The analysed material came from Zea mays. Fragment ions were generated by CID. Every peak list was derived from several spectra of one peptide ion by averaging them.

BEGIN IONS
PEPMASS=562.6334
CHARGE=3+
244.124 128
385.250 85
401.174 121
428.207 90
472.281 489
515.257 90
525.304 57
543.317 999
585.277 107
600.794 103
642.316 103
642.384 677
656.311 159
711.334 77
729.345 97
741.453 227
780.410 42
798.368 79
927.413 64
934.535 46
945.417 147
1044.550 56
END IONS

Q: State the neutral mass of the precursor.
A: With 1.00728 as the proton mass, (m/z − 1.00728) × 3 = 1684.878 Da.

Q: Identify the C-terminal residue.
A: Arginine, symbol R.

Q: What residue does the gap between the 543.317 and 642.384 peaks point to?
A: The residue mass of valine (V) is 99.068, which matches the gap of 99.067.

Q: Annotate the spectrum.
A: 385.25 [y3 +LPR], 472.28 [y4 +S], 543.32 [y5 +A], 642.38 [y6 +V], 741.45 [y7 +V], 1044.55 [y10 +SSE], 401.17 [b3 +VWD], 642.32 [b5 +LQ], 729.35 [b6 +S], 945.42 [b8 +SE], 525.30 [y5-18], 711.33 [b6-18], 798.37 [b7-18], 927.41 [b8-18]

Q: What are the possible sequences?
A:
1) VWDLQSSEVVASLPR: 99%

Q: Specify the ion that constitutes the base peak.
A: Ion: y5. m/z: 543.317. Corresponds to the last 5 residues (ASLPR), charge 1+.